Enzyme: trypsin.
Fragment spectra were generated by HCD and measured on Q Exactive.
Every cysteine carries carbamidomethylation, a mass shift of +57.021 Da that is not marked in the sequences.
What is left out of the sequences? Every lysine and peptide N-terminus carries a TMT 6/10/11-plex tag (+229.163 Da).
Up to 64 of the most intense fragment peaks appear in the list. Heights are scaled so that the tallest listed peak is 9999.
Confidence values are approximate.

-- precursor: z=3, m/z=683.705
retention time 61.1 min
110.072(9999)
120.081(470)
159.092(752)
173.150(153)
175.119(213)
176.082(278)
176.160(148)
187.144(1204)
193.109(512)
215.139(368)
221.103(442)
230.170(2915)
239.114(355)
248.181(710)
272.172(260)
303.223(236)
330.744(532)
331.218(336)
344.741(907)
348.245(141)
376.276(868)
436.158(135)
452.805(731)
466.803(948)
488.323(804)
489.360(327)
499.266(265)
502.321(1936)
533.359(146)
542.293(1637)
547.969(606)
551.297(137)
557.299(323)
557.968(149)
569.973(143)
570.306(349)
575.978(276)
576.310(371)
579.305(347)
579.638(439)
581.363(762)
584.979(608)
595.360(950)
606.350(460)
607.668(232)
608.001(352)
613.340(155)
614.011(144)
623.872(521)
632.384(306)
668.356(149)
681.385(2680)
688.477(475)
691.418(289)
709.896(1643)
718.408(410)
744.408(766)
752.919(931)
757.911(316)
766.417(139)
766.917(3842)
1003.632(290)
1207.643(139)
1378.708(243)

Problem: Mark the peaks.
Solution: b1 +T at 331.218, b2 +K at 688.477, b2²⁺ at 344.741, b4²⁺ +PF at 466.803, b5 +A at 1003.632, b5²⁺ at 502.321, b6²⁺ +W at 595.360, b7²⁺ +G at 623.872, b8²⁺ +D at 681.385, b9²⁺ +G at 709.896, b10²⁺ +N at 766.917, y4-H2O at 499.266, b10-H2O²⁺ at 757.911, a1 at 303.223, internal TL-CO at 187.144, internal TL at 215.139, internal HT-H2O at 221.103, internal HT at 239.114, imm(H) at 110.072, imm(F) at 120.081, imm(W) at 159.092, cleaved tag at 230.170

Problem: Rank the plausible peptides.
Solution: TKPFAWGDGNHTLF 0.99